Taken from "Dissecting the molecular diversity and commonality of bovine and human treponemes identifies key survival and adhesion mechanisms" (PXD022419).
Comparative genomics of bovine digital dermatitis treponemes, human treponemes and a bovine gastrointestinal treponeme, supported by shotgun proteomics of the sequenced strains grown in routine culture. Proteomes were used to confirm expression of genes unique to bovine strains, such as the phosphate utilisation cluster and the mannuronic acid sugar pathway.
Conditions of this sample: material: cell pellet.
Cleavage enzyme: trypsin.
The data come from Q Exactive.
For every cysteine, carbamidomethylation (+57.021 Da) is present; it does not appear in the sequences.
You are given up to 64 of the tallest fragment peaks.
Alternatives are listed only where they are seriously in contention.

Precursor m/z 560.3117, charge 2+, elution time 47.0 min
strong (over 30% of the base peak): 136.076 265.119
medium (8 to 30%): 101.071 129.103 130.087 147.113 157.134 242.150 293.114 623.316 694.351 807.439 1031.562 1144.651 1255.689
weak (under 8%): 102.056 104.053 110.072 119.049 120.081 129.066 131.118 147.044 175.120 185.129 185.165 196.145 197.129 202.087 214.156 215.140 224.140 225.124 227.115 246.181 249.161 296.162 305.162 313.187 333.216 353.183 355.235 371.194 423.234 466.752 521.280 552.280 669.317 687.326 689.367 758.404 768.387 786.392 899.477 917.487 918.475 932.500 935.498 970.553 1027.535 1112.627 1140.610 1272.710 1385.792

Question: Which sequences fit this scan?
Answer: AIQLAAETFR
Confidence: 99%
Other possibilities: -

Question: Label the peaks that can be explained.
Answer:
m/z 694.35: y6
m/z 157.13: a2
m/z 1031.56: y9-NH3
m/z 101.07: imm. Q
m/z 807.44: y7
m/z 623.32: y5
m/z 935.50: y8
m/z 313.19: b3
m/z 917.49: y8-H2O
m/z 175.12: y1
m/z 185.13: b2
m/z 423.23: y3
m/z 102.06: imm. E
m/z 552.28: y4
m/z 120.08: imm. F
m/z 355.24: internal IQL
m/z 918.48: y8-NH3
m/z 296.16: b3-NH3
m/z 305.16: y2-NH3
Probable second peptide in the scan: YELQLVSRPAGMSVK (3+, m/z 559.97): y1 147.11, y2 246.18, b2 293.11, y3 333.22, y5 521.28, y7 689.37, y9 932.50, y11 1144.65, y12 1272.71, y13 1385.79